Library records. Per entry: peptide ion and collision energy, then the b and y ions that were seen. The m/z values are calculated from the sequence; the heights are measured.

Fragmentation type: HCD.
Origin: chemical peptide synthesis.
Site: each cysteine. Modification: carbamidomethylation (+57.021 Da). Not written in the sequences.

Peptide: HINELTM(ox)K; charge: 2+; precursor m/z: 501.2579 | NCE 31
147.113 30 y1
251.150 100 b2
294.148 34 y2
354.687 6 b6++
395.196 23 y3
494.236 33 b4
508.280 12 y4
607.320 29 b5
637.323 7 y5
708.367 17 b6
751.365 72 y6
855.403 8 b7
864.450 31 y7

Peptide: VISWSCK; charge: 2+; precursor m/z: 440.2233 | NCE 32
147.113 11 y1
213.160 25 b2
300.192 3 b3
307.143 42 y2
394.175 69 y3
580.255 15 y4
667.287 100 y5
780.371 15 y6

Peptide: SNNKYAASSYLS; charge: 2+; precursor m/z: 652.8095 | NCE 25
106.050 2 y1
202.082 8 b2
219.134 44 y2
316.125 3 b3
375.182 1 b7++
382.197 4 y3
418.698 2 b8++
462.215 8 b9++
469.229 2 y4
543.746 27 b10++
556.261 10 y5
600.288 16 b11++
607.283 7 b5
627.298 7 y6
678.321 17 b6
698.336 2 y7
749.358 22 b7
836.390 11 b8
861.399 4 y8
923.422 38 b9
989.494 3 y9
1086.485 100 b10
1103.537 6 y10
1199.569 2 b11

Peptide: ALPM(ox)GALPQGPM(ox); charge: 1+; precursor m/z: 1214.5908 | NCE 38
166.053 13 y1
185.128 2 b2
263.106 77 y2
282.181 2 b3
320.127 100 y3
429.217 1 b4
448.186 11 y4
486.238 28 b5
545.239 62 y5
557.275 13 b6
658.323 2 y6
670.359 2 b7

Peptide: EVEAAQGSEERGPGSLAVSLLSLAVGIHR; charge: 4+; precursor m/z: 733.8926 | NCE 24
175.119 8 y1
229.118 22 b2
312.178 3 y2
358.161 9 b3
425.262 4 y3
426.756 3 y8++
429.198 5 b4
482.283 15 y4
483.298 3 y9++
500.235 6 b5
581.352 10 y5
583.356 4 y11++
628.294 7 b6
652.389 12 y6
668.409 4 y13++
721.074 4 y21+++
750.085 12 y22+++
765.473 7 y7
769.092 100 y23+++
811.778 59 y24+++
835.458 61 y25+++
845.504 4 y17++
852.505 15 y8
859.137 45 y26+++
874.015 4 y18++
902.151 65 y27+++
920.151 3 b28+++
935.174 3 y28+++
965.589 6 y9
1165.705 3 y11